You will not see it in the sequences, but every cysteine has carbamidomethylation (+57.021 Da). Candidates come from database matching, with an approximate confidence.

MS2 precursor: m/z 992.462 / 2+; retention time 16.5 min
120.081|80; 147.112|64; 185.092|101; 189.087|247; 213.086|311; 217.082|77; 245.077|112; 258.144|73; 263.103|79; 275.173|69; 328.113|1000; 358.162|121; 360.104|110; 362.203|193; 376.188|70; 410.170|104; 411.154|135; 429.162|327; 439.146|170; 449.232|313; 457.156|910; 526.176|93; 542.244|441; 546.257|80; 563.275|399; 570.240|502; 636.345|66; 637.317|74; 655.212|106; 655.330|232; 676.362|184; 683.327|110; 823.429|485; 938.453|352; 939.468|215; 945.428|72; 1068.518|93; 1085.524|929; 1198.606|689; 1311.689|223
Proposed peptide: SEPDDELLFDFLNSSQK
Est. probability: 0.99
Other contenders: none in contention
Theoretical neutral mass: 1982.9109 Da | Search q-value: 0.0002 | Precursor neutral mass: 1982.909 Da | Order not fixed by the main ion series: S1-E2, P3-D4, D5-E6
Labelled peaks:
| m/z | ion |
|---|---|
| 120.081 | F immonium |
| 147.112 | y1+ |
| 185.092 | int. PD-CO |
| 189.087 | a2+ |
| 213.086 | int. PD |
| 217.082 | b2+ |
| 245.077 | int. DE |
| 258.144 | y2-NH3+ |
| 263.103 | int. FD |
| 275.173 | y2+ |
| 328.113 | int. PDD |
| 358.162 | int. DEL |
| 360.104 | int. DDE |
| 362.203 | y3+ |
| 376.188 | int. LFD |
| 410.170 | int. FDF |
| 411.154 | b4-H2O+ |
| 429.162 | b4+ |
| 449.232 | y4+ |
| 457.156 | int. EPDD |
| 526.176 | b5-H2O+ |
| 546.257 | y5-NH3+ |
| 563.275 | y5+ |
| 570.240 | int. PDDEL |
| 655.212 | b6-H2O+ |
| 676.362 | y6+ |
| 683.327 | int. PDDELL |
| 823.429 | y7+ |
| 938.453 | y8+ |
| 1085.524 | y9+ |
| 1198.606 | y10+ |
| 1311.689 | y11+ |

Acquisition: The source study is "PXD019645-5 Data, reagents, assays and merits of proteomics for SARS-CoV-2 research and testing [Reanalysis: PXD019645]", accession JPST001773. Protease for the digest: trypsin. For these measurements the instrument was Orbitrap Fusion Lumos.